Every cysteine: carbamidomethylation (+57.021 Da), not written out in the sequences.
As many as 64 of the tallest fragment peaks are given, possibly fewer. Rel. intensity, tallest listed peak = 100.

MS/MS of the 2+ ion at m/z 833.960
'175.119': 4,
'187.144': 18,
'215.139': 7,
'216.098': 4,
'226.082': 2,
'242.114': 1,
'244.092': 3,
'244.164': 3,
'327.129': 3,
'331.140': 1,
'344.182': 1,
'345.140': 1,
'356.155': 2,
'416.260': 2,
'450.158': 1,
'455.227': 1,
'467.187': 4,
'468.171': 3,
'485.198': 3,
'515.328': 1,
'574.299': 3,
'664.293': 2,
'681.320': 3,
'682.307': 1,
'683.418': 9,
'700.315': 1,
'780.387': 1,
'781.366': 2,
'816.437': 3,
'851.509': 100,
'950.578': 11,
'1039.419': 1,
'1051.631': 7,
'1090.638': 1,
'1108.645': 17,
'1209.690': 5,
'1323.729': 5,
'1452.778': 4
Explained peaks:
175.119  y1 +R
416.260  y3 +QI
515.328  y4 +V
683.418  y6 +PA
851.509  y8 +PA
950.578  y9 +V
1051.631  y10 +T
1108.645  y11 +G
1209.690  y12 +T
1323.729  y13 +N
1452.778  y14 +E
215.139  b2 +TI
344.182  b3 +E
1090.638  y11-H2O
700.315  b7-NH3
187.144  a2
216.098  NT internal
226.082  EN-H2O internal
244.092  EN internal
327.129  ENT-H2O internal
345.140  ENT internal
Potential peptides:
- TIENTGTVPAPAVQIR 0.99
Modifications: none
Chemical formula: C72H123N21O24
Theoretical neutral mass: 1665.9050 Da
Intensity explained: 85%
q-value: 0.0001
Protein: Uncharacterized protein (DPMN_108189, A0A9D4QKP6)
Taxon: Dreissena polymorpha
Stretches of unproven order: T1-I2, P9-A10, P11-A12, Q14-I15

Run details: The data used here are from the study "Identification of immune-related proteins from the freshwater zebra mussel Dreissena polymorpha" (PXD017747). Origin (species): Dreissena polymorpha. enzyme=trypsin. The peptides were measured on Q Exactive HF.